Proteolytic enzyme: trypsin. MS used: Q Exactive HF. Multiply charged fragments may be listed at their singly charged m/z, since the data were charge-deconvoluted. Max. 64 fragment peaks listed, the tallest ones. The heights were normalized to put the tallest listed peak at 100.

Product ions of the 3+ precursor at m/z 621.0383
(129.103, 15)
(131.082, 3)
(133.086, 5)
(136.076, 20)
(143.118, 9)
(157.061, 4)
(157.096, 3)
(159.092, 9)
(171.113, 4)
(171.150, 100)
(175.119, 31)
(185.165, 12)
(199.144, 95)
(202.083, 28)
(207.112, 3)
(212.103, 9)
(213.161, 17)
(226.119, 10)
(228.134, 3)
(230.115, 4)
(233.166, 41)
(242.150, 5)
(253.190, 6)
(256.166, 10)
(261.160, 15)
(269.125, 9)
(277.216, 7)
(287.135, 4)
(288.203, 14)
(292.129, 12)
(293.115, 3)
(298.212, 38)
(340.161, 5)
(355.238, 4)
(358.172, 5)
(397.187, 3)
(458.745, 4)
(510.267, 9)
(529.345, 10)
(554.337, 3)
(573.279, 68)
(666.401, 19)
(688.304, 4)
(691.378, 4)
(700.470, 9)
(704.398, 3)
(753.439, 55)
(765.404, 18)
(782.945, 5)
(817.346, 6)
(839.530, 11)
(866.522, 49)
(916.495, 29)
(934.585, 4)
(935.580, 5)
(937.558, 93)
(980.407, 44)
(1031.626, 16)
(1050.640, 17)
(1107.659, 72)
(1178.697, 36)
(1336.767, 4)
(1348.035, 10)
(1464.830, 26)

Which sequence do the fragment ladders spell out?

At charge 3+, a precursor m/z of 621.0383 gives a neutral mass of 1860.093 Da.

The y series goes from the C-terminus, and its starting value is water plus a proton (19.018):
y1 175.119: +156.101 = R
y2 288.203: +113.084 = L/I
y4 529.345: +241.142 = possibly L/I + Q (order not shown)
y5 666.401: +137.056 = H
y6 753.439: +87.038 = S
y7 866.522: +113.083 = L/I
y8 937.558: +71.036 = A
y9 1050.640: +113.082 = L/I
y10 1107.659: +57.019 = G
y11 1178.697: +71.038 = A
y13 1336.767: +158.070 = possibly A + S, or G + T (order not shown)
y 1464.830: +128.063 = possibly Q, or A + G (order not shown)
Last y ion to whole peptide (MH+): 396.27 = a gap, left open

Here is the b series, read from the N-terminus and starting from a proton (1.007):
b2 199.144: +198.137 = possibly V + V
b3 298.212: +99.068 = V

From b 298.212, y 1464.830 and the neutral mass: 99.07 = V

So far the sequence reads [198.137 Da]VV[128.063 Da][158.070 Da]AGLALSH[241.142 Da]LR, with masses in place of the unread parts. Read L as L or I.

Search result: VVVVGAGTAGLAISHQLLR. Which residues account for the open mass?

198.137 = VV (calculated 198.137)
128.063 = GA (calculated 128.059)
158.070 = GT (calculated 158.069)
241.142 = QL (calculated 241.143)
Its calculated mass is 1860.095 Da, and the precursor gives 1860.093.

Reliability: 0.99
What each peak is: 175.119 y1 +R, 288.203 y2 +L, 529.345 y4 +QL, 666.401 y5 +H, 753.439 y6 +S, 866.522 y7 +I, 937.558 y8 +A, 1050.640 y9 +L, 1107.659 y10 +G, 554.337 y10++, 1178.697 y11 +A, 1336.767 y13 +GT, 704.398 y14++ +A, 1464.830 y15 +G, 199.144 b2 +VV, 298.212 b3 +V, 171.150 a2, 129.103 VG-CO internal, 143.118 GL-CO internal, 157.096 VG internal, 171.113 GL internal, 212.103 AGT-H2O internal, 228.134 VGA internal, 230.115 AGT internal, 242.150 QL internal, 256.166 VVG internal, 287.135 GAGT internal